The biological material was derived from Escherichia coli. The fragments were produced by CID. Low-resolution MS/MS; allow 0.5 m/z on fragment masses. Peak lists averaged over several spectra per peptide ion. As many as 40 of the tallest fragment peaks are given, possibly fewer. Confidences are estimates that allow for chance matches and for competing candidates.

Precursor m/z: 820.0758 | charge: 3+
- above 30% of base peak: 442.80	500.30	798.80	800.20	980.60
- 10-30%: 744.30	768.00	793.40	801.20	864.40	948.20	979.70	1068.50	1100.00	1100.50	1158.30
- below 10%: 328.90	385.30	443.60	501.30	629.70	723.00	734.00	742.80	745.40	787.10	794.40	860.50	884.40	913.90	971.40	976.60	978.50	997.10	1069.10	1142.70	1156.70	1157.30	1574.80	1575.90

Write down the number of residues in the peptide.
Residue count: 20.

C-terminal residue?
K, that is, lysine.

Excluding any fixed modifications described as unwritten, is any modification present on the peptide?
Yes. Reportable: oxidation on M9.

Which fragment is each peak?
mz,ion
860.50,y7
1574.80,y13
744.30,y18+++
385.30,b3 +LDR
500.30,b4 +D
884.40,b7 +IRD
442.80,b7++
629.70,b10++ +PM(+15.99)E
742.80,b12++ +LL
800.20,b13++ +D
864.40,b14++ +E
913.90,b15++ +V
978.50,b16++ +E
1100.00,b18++ +NE
1156.70,b19++ +L
501.30,b4 iso1
1575.90,y13 iso1

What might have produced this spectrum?
LDRDIRDPM(+15.99)ELLDEVENELK
Match confidence: confident

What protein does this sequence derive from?
Peptide chain release factor RF3 (prfC, P0A7I4), residues 144 to 163.

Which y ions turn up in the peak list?
y7, y13 and y18.